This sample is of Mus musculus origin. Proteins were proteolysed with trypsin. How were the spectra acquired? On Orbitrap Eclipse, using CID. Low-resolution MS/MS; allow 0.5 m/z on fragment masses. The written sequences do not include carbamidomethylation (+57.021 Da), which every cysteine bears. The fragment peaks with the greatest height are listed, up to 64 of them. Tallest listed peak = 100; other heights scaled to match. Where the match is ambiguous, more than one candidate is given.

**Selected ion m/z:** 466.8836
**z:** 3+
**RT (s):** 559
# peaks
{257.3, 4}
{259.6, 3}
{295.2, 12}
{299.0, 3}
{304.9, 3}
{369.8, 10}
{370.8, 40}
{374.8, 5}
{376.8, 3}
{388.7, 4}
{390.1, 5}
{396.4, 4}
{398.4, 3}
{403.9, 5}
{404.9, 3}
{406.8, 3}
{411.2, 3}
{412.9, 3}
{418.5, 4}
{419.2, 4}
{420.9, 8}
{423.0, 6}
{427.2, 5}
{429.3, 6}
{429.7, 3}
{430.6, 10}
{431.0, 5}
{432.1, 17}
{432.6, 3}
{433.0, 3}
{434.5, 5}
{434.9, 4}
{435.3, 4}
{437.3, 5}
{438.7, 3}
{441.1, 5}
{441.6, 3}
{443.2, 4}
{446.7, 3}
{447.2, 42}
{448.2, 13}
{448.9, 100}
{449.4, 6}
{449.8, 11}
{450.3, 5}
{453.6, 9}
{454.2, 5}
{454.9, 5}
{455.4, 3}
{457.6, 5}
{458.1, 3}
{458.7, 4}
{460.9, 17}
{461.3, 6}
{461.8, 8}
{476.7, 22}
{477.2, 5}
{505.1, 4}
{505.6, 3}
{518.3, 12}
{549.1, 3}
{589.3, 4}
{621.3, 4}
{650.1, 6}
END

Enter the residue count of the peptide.
The peptide is 15 residues long.

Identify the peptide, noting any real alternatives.
1. GTGTHSPGDAAGSQR: very high

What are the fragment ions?
295.2  y6++
390.1  y3
420.9  y9-H2O++
432.1  b10-H2O++
447.2  y4
448.2  y4 iso1
454.2  b5
460.9  precursor-H2O+++
476.7  b11++
518.3  y5
589.3  y6

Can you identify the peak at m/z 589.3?
Ion y6 is the peak at m/z 589.3: the last 6 residues (AAGSQR), charge 1+.

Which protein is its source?
Cytochrome c oxidase subunit 4 isoform 2, mitochondrial (Cox4i2, Q91W29), residues 19 to 33.